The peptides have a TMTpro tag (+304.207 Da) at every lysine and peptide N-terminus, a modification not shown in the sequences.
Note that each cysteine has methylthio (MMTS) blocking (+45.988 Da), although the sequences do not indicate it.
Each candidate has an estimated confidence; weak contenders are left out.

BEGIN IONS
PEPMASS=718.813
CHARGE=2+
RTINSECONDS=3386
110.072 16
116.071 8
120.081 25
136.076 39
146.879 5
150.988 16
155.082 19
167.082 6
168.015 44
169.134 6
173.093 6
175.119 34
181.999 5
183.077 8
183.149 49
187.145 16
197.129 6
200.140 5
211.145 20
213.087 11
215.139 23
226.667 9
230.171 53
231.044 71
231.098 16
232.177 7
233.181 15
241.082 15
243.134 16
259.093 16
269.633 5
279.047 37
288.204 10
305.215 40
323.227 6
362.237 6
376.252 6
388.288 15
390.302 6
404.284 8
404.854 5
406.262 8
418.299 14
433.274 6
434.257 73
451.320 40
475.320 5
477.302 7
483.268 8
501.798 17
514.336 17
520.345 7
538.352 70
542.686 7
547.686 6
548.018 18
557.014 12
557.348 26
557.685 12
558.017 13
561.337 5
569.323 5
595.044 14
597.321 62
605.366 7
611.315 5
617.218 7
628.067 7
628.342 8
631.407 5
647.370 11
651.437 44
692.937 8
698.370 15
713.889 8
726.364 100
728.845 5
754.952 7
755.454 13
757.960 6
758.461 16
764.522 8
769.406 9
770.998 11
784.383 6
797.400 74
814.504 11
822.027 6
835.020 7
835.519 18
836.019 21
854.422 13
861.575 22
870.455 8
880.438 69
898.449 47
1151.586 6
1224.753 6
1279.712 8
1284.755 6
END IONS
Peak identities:
136.076 imm(Y)
168.015 y1+
279.047 y2-H2O+
305.215 intact tag
406.262 a1+
434.257 b1+
569.323 a2+
597.321 b2+
698.370 a3+
726.364 b3+
769.406 a4+
797.400 b4+
870.455 a5+
880.438 b5-H2O+
898.449 b5+
Plausible peptides:
  EYEATLEEC [99%]
Theoretical neutral mass: 1435.6172 Da
Backbone bonds with an ion: 6 of 8
Protein match: Albumin (ALB, P02769)
Protein positions: 375-383
Measured neutral mass: 1435.611 Da
Cleavage: one end was not made by the enzyme
Order not shown by the fragments: L6-E8

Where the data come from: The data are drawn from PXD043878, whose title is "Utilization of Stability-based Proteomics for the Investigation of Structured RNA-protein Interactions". Source species: Homo sapiens. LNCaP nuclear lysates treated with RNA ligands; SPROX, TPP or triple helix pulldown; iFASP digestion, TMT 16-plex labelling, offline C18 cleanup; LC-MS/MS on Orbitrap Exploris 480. Sample details: strain: LNCaP; material: nuclear lysate. The enzyme used for digestion was trypsin. Fragment spectra were generated by HCD and measured on Orbitrap Exploris 480.